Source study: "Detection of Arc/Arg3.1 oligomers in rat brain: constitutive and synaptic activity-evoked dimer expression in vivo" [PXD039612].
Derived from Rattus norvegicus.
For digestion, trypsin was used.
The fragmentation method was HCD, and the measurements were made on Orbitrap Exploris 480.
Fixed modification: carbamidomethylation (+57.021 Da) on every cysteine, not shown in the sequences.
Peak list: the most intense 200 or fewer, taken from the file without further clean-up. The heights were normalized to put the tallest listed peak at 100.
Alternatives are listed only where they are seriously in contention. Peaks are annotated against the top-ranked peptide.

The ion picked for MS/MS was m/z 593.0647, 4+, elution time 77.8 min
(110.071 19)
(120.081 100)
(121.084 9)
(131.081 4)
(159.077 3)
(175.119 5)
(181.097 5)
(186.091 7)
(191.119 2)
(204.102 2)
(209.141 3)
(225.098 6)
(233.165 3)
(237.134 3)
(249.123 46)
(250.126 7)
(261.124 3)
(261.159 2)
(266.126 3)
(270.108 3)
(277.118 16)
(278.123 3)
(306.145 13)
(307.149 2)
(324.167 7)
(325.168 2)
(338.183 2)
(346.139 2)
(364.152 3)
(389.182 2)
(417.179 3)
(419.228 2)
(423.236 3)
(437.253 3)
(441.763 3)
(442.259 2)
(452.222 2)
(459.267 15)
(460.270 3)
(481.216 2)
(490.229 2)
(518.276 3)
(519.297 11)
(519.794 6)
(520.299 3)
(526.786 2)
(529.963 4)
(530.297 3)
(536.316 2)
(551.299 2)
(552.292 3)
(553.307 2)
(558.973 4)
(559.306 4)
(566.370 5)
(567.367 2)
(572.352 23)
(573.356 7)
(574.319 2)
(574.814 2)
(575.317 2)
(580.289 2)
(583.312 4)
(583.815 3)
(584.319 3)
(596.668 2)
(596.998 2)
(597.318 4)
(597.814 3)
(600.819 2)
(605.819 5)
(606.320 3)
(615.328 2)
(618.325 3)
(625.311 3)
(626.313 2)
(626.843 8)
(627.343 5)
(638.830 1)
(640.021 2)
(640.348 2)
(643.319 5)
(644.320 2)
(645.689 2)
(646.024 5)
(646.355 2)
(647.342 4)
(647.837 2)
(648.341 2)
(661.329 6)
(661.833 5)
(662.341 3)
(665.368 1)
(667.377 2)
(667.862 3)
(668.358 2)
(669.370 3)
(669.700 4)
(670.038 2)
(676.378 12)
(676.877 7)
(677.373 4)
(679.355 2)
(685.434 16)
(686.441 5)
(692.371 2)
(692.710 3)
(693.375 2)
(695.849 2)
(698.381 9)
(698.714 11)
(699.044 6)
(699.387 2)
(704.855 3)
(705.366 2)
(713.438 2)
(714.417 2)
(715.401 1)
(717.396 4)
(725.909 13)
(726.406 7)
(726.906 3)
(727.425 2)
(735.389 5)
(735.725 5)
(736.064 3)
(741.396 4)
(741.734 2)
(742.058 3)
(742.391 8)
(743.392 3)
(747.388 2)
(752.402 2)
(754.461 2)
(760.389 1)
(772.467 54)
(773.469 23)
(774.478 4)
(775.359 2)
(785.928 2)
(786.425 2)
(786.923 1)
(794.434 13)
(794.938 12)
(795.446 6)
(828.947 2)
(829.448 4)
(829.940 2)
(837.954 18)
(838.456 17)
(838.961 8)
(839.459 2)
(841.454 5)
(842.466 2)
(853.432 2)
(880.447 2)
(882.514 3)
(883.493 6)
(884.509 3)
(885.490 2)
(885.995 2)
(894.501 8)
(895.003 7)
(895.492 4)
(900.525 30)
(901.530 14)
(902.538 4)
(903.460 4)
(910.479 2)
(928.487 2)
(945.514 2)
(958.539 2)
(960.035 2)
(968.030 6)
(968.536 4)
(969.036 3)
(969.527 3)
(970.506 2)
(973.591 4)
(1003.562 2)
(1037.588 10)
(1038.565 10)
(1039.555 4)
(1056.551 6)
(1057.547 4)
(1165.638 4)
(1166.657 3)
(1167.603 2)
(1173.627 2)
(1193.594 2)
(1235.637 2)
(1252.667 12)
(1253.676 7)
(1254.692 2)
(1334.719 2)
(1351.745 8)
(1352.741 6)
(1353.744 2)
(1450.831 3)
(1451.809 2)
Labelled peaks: immonium H = 110.07 | immonium F = 120.08 | immonium F M+1 = 121.08 | internal SA-CO = 131.08 | internal SA = 159.08 | y1+ = 175.12 | internal HV-CO = 209.14 | internal SH = 225.10 | internal FL-CO = 233.17 | internal HV = 237.13 | a2+ = 249.12 | a2+ M+1 = 250.13 | internal FL = 261.16 | internal QH = 266.13 | b2+ = 277.12 | b2+ M+1 = 278.12 | internal SAF = 306.15 | internal SAF M+1 = 307.15 | internal SHV = 324.17 | internal SHV M+1 = 325.17 | internal LSH = 338.18 | b3-H2O+ = 346.14 | b3+ = 364.15 | b4-H2O+ = 417.18 | internal SAFL = 419.23 | internal SHVV = 423.24 | internal LSHV = 437.25 | y8-H2O++ = 441.76 | internal VSQH = 452.22 | y4+ = 459.27 | y4+ M+1 = 460.27 | internal SQHQ = 481.22 | y9++ = 519.30 | y9++ M+1 = 519.79 | y9++ M+2 = 520.30 | y14+++ = 529.96 | y14+++ M+1 = 530.30 | y15+++ = 558.97 | y15+++ M+1 = 559.31 | y5+ = 572.35 | y5+ M+1 = 573.36 | y10-H2O++ = 574.32 | y10-NH3++ = 574.81 | y10-NH3++ M+1 = 575.32 | y16+++ = 596.67 | y16+++ M+1 = 597.00 | y11-NH3++ = 618.33 | y11++ = 626.84 | y11++ M+1 = 627.34 | y17+++ = 645.69 | y17+++ M+1 = 646.02 | y17+++ M+2 = 646.36 | y12-H2O++ = 667.38 | y12-NH3++ = 667.86 | y12-NH3++ M+1 = 668.36 | y18+++ = 669.37 | y18+++ M+1 = 669.70 | y18+++ M+2 = 670.04 | y12++ = 676.38 | y12++ M+1 = 676.88 | y12++ M+2 = 677.37 | y6+ = 685.43 | y6+ M+1 = 686.44 | y19+++ = 698.38 | y19+++ M+1 = 698.71 | y19+++ M+2 = 699.04 | y13-NH3++ = 717.40 | y13++ = 725.91 | y13++ M+1 = 726.41 | y13++ M+2 = 726.91 | y20+++ = 741.40 | y20+++ M+1 = 741.73 | y7-H2O+ = 754.46 | y7+ = 772.47 | y7+ M+1 = 773.47 | y7+ M+2 = 774.48 | y14-NH3++ = 785.93 | y14-NH3++ M+1 = 786.43 | y14-NH3++ M+2 = 786.92 | y14++ = 794.43 | y14++ M+1 = 794.94 | y14++ M+2 = 795.45 | y15-H2O++ = 828.95 | y15-NH3++ = 829.45 | y15++ = 837.95 | y15++ M+1 = 838.46 | y15++ M+2 = 838.96 | y15++ M+3 = 839.46 | y8-H2O+ = 882.51 | y8-NH3+ = 883.49 | y16-H2O++ = 885.49 | y16-H2O++ M+1 = 886.00 | y16++ = 894.50 | y16++ M+1 = 895.00 | y8+ = 900.53 | y8+ M+1 = 901.53 | y8+ M+2 = 902.54 | y17++ = 968.03 | y17++ M+1 = 968.54 | y17++ M+2 = 969.04 | y9+ = 1037.59 | y10+ = 1165.64 | y11-NH3+ = 1235.64 | y11+ = 1252.67 | y11+ M+1 = 1253.68 | y12-NH3+ = 1334.72 | y12+ = 1351.75 | y12+ M+1 = 1352.74 | y12+ M+2 = 1353.74
Best candidate: FESAFLSHVVSQHQSLLGNIR, 0.99
Modifications: none | Monoisotopic mass: 2368.2288 Da | Precursor error: +0.4 ppm | Share of listed intensity explained: 77% | Bonds covered: 18 of 20 | Precursor neutral mass: 2368.230 Da | Order not shown by the fragments: G18-I20